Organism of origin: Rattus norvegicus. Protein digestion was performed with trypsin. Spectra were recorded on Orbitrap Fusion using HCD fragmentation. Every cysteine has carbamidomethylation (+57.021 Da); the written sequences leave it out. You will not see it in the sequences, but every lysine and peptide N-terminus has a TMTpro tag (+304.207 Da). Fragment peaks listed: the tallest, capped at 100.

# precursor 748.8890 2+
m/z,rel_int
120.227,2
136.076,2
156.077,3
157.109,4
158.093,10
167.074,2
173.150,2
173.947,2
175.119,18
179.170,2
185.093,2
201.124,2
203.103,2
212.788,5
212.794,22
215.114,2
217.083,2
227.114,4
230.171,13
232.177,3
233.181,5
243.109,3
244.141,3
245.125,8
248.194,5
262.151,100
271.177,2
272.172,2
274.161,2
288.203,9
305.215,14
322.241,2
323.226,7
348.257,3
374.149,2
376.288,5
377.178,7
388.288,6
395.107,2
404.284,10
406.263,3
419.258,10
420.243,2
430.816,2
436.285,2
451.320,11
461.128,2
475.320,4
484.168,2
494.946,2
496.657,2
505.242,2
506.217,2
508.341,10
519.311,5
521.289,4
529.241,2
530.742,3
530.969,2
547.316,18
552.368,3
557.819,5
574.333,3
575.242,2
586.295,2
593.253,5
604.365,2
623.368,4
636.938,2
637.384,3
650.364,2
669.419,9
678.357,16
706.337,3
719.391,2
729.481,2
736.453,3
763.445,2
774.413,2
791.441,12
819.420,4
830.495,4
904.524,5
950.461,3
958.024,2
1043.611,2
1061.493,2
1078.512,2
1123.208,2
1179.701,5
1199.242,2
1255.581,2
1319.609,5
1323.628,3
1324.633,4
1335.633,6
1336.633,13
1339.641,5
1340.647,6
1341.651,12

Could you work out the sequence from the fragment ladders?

Precursor at m/z 748.8890 and 2+, hence neutral mass 1495.763 Da.

y ions, from the C-terminus, starting at water plus a proton (19.018):
y1 175.119: +156.101 = R
y2 262.151: +87.032 = S
y3 377.178: +115.027 = D
y4 506.217: +129.039 = E
y5 593.253: +87.036 = S
y6 706.337: +113.084 = L/I
y7 819.420: +113.083 = L/I
y8 950.461: +131.041 = M
y9 1078.512: +128.051 = Q
MH+ exceeds the last y ion by 418.26, corresponding to N with the terminal +304.21

b ions: N-terminus first, starting mass one proton (1.007):
b1 419.258: +418.251 = N with the terminal +304.21
b2 547.316: +128.058 = Q
b3 678.357: +131.041 = M
b4 791.441: +113.084 = L/I
b5 904.524: +113.083 = L/I

Peptide matched to the spectrum: NQMLISEDSR, computed mass 1495.763 Da. These steps cannot tell L from I.

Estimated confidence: 0.99
Assignments:
y2: 262.151
y1: 175.119
b2: 547.316
b3: 678.357
tag ion: 305.215
b4: 791.441
b1: 419.258
y1-NH3: 158.093
y2-NH3: 245.125
y3: 377.178
y5: 593.253
b5: 904.524
y1-H2O: 157.109
y7: 819.420
y2-H2O: 244.141
y8: 950.461
y6: 706.337
y9-NH3: 1061.493
a3: 650.364
a4: 763.445
y9: 1078.512
y5-H2O: 575.242
int. IS: 201.124
b4-NH3: 774.413
int. SE: 217.083
y4: 506.217